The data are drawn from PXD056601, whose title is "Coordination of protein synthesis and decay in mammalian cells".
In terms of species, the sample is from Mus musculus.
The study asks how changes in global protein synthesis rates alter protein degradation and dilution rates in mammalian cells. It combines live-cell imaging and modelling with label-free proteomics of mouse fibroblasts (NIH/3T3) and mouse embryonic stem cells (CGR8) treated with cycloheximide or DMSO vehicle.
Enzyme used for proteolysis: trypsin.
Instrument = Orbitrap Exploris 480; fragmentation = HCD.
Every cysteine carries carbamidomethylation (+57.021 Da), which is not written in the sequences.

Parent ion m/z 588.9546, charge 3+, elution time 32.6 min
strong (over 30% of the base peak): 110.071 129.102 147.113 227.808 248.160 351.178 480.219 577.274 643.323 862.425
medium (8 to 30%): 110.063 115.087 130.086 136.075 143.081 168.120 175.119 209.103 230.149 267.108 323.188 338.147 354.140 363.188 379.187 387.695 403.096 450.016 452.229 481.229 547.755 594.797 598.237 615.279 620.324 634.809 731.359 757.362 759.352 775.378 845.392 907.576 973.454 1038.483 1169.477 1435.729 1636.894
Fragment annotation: H immonium (110.071) | a2+ (115.087) | y1-H2O+ (129.102) | y1-NH3+ (130.086) | b2+ (143.081) | y1+ (147.113) | int. AH (209.103) | y2-H2O+ (230.149) | y2+ (248.160) | int. HE (267.108) | int. AHE (338.147) | b4+ (351.178) | y3+ (363.188) | b8-H2O++ (379.187) | a5+ (452.229) | b5+ (480.219) | b6+ (577.274) | y10++ (594.797) | y5+ (620.324) | y11-NH3++ (634.809) | y11++ (643.323) | y6-NH3+ (731.359) | b8-H2O+ (757.362) | b14++ (759.352) | b8+ (775.378) | y7+ (862.425) | y8-NH3+ (973.454)
Proposed peptide: AAAHEPPTQNQEKDTK [firm]
Theoretical neutral mass: 1763.8438 Da; Precursor mass error: -1.1 ppm; Backbone bonds with an ion: 10 of 15; Protein's organism: Mus musculus; Observed mass: 1763.842 Da; Order taken from the database: A3-H4, P7-T8, N10-Q11, E12-K13